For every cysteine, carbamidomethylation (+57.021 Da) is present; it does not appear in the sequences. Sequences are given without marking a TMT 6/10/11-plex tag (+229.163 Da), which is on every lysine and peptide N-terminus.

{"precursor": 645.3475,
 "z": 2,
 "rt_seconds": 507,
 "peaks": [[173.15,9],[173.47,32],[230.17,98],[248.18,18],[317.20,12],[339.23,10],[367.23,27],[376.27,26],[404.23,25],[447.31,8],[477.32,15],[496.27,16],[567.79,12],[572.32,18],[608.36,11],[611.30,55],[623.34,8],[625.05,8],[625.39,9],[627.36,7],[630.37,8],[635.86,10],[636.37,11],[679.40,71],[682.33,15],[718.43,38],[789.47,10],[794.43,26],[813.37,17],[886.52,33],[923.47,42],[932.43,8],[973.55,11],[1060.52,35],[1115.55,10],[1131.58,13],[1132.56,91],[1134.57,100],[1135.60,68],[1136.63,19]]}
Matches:
1. HEDAMTK - firm, 99%
Formula: C49[13C]8H94N12[15N]2O17S; Bond coverage: 6 of 6; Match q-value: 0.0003; Residues the ladder does not order: none
Fragment matches:
230.17,tag ion
339.23,a1
367.23,b1
376.27,y1
477.32,y2
496.27,b2
608.36,y3
611.30,b3
679.40,y4
682.33,b4
794.43,y5
813.37,b5
923.47,y6

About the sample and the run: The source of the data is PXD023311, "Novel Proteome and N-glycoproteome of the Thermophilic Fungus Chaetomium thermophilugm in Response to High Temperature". Taxon: Thermochaetoides thermophila. The sample: strain: CGMCC 3.17990; material: mycelium; medium: CCM medium; time: 3 days growth; temperature: 30, 50 and 55 °C mixed in one TMT set; fraction: 7. Cleaved with trypsin. Setup: Q Exactive Plus, HCD.